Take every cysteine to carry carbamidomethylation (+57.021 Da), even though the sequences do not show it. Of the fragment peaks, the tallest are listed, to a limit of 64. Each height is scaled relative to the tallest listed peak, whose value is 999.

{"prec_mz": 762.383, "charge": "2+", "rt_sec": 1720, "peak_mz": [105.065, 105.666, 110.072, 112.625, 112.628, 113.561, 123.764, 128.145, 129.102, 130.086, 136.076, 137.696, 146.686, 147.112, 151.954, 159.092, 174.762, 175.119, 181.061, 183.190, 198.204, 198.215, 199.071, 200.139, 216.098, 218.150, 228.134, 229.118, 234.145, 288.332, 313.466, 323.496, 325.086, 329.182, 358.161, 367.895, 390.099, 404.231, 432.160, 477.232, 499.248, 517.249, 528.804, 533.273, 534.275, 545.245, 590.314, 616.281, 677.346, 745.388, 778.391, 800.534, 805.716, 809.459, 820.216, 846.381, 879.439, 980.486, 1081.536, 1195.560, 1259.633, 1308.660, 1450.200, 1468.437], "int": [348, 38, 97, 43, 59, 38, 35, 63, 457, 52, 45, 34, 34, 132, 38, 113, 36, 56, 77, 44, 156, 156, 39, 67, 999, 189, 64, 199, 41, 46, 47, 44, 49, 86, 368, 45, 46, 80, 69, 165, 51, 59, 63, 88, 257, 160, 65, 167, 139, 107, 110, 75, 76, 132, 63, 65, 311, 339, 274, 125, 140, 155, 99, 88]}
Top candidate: SQLNTTTTSLNESK
Assignment confidence: very strong
Competing matches: none in contention
Modifications: none
Theoretical neutral mass: 1522.7475 Da
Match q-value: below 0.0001
Species: Schistosoma mansoni
Observed mass: 1522.751 Da
Peak labels: 129.102 = y(1)-H2O | 130.086 = y(1)-NH3 | 147.112 = y(1) | 199.071 = b(2)-NH3 | 216.098 = b(2) | 234.145 = y(2) | 329.182 = b(3) | 477.232 = y(4) | 590.314 = y(5) | 677.346 = y(6) | 778.391 = y(7) | 879.439 = y(8) | 980.486 = y(9) | 1081.536 = y(10) | 1308.660 = y(12)

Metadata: Organism: Schistosoma mansoni. Sample conditions: material: esophageal fragment; time: adult, 45 days after mouse infection. Cleavage enzyme: trypsin.